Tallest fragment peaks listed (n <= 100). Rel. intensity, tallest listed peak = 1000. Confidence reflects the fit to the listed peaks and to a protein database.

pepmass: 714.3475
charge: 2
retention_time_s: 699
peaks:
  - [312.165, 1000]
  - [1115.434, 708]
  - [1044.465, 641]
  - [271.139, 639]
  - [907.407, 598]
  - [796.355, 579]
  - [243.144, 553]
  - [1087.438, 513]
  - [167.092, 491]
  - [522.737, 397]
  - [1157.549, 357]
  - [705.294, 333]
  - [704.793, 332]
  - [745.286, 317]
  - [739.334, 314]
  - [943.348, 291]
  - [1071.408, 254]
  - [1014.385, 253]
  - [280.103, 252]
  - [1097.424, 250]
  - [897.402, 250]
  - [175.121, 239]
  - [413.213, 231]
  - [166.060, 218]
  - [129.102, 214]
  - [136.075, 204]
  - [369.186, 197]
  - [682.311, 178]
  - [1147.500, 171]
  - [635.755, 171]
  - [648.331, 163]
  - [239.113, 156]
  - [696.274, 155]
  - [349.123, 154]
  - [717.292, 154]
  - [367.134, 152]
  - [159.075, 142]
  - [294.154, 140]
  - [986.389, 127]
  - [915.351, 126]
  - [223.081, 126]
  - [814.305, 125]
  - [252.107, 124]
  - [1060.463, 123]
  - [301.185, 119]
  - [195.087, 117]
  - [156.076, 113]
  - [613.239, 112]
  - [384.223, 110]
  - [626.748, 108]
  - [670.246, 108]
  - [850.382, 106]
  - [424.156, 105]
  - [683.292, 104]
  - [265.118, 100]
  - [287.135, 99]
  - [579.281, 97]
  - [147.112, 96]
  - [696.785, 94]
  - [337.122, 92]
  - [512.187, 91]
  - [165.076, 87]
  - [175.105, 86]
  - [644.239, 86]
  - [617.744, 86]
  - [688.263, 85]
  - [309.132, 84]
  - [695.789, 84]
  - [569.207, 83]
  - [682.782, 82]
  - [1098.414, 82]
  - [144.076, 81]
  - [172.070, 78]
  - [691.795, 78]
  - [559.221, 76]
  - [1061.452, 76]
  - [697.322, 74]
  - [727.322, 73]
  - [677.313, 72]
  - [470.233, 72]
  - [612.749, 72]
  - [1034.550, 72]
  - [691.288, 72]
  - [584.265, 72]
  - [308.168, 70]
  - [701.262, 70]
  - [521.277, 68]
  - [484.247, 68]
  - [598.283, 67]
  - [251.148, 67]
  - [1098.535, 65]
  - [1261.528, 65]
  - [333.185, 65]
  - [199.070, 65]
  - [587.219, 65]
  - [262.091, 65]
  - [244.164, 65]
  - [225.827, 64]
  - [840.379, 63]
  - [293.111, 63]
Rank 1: (+57.02)-NVIHGSDSVESAR (likely, 80%)
Observed mass: 1426.680 Da
Fragment ions: 175.121: y1 | 333.185: y3 | 648.331: y6 | 850.382: y8 | 907.407: y9 | 1044.465: y10 | 522.737: y10^2+ | 1157.549: y11 | 579.281: y11^2+ | 172.070: b1 | 271.139: b2 | 384.223: b3 | 521.277: b4 | 144.076: a1 | 243.144: a2 | 308.168: IHG internal

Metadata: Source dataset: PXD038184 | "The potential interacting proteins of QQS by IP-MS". Sample species: Arabidopsis thaliana. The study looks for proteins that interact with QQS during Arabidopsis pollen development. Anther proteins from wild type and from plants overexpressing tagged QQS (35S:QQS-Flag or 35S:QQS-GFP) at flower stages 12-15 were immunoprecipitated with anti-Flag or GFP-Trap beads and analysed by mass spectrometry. The sample: material: anthers; time: flower stage 12-15; extract: immunoprecipitate. For digestion, trypsin was used. The spectra come from LTQ, and fragmentation was by HCD.